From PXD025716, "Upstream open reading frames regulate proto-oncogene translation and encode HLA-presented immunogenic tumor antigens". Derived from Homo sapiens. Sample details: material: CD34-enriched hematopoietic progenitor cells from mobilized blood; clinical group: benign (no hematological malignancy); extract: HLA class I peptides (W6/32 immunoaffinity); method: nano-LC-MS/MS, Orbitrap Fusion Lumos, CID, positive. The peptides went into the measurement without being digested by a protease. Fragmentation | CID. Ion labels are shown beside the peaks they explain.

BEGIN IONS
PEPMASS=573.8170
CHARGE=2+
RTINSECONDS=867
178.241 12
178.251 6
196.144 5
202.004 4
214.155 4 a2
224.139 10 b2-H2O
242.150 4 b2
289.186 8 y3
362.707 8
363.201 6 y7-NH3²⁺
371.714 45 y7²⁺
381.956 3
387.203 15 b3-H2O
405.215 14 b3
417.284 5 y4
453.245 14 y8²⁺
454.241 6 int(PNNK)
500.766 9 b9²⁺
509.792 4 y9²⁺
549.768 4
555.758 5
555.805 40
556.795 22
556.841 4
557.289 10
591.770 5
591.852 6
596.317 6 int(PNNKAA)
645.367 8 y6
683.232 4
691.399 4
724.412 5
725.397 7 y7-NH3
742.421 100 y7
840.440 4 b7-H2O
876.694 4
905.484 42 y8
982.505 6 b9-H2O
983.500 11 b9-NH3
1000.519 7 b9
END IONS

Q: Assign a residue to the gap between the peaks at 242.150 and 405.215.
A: With a residue mass of 163.063, tyrosine (Y) matches the gap of 163.065.

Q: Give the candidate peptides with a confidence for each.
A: QLYPNNKAAK, confident

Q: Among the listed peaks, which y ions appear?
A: y3, y4, y6, y7, y8 and y9.